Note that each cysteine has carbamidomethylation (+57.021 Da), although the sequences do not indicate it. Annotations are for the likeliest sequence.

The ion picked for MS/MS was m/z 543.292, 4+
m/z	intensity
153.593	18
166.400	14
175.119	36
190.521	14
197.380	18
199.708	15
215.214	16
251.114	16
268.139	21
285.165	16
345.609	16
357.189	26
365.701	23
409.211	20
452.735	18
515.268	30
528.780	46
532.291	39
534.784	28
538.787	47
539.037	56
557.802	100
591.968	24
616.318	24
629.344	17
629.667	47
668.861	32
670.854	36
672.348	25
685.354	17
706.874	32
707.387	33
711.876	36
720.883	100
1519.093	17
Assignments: 175.119 [y1], 268.139 [b2-NH3], 285.165 [b2], 357.189 [y7-NH3 2+], 365.701 [y7 2+], 409.211 [y8 2+], 452.735 [y9 2+], 515.268 [y5-NH3], 528.780 [b9 2+], 532.291 [y5], 538.787 [p-H2O 4+], 539.037 [p-NH3 4+], 557.802 [y11 2+], 616.318 [y6-NH3], 629.344 [y18 3+], 668.861 [b12-NH3 2+], 670.854 [y13-NH3 2+], 685.354 [b6], 711.876 [b13-H2O 2+], 720.883 [b13 2+]
Assignment: QRLESAQSRPISSPTGSGRR
Assignment confidence: 0.90
Other possibilities: none
Modified residues: none | Chemical formula: C87H152N34O31 | Intensity explained: 69% | Cleavages seen: 8 of 19 | Protein match: Small ribosomal subunit protein uS5 C-terminal domain-containing protein (C3747_40g133, A0A2V2V3D5) | Protein positions: 374-393 | Species: Trypanosoma cruzi

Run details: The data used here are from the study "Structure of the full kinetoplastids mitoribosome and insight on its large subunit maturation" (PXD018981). The study covers Leishmania tarentolae and Trypanosoma cruzi cruzi. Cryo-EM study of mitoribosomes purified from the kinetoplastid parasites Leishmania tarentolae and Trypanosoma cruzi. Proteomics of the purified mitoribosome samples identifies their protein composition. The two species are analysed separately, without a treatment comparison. Cleaved with trypsin. MS used: Q Exactive.